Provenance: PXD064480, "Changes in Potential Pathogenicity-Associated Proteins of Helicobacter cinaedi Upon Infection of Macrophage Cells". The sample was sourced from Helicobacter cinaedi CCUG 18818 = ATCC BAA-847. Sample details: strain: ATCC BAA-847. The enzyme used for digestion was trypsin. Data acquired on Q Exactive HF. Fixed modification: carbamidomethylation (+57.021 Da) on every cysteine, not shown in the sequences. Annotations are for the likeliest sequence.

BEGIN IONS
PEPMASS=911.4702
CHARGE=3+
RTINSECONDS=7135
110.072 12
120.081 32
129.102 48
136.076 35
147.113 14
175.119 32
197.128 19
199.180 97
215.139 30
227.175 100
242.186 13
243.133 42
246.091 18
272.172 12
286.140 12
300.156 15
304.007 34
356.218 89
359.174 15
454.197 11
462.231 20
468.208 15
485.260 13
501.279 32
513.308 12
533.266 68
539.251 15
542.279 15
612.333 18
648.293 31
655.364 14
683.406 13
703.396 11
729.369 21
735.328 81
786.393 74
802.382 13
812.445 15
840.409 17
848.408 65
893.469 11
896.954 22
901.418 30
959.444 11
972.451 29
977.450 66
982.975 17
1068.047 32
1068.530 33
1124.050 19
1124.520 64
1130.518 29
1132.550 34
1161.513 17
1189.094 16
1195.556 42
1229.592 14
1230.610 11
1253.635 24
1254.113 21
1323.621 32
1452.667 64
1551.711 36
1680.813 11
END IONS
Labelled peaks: y1 175.119; y4 462.231; y5 533.266; y6 648.293; y7 735.328; y8 848.408; y9 977.450; y10 1124.520; y11 1195.556; y12 1323.621; y13 1452.667; y14 1551.711; y15^2 840.409; y16^2 896.954; y18^2 982.975; y21^2 1132.550; y22^2 1189.094; b2 227.175; b3 356.218; b6 655.364; y9-H2O 959.444; y21-NH3^2 1124.050; a2 199.180; internal LE-CO 215.139; internal LK 242.186; internal LE 243.133; internal LGD 286.140; internal IEG 300.156; internal LEIE 485.260; imm(F) 120.081
Potential peptides:
1. ILEIEGLGDLKVEQAFELSDASAER	high, 99%
Chemical formula: C119H194N30O43; Monoisotopic mass: 2731.3916 Da; Error: -1.0 ppm; Share of listed intensity explained: 62%; Cleavages seen: 19 of 24; Protein: Aconitate hydratase B (acnB, A0AAI8QH17); Species: Helicobacter cinaedi; Stretches of unproven order: E5-G6, G8-D9, S22-E24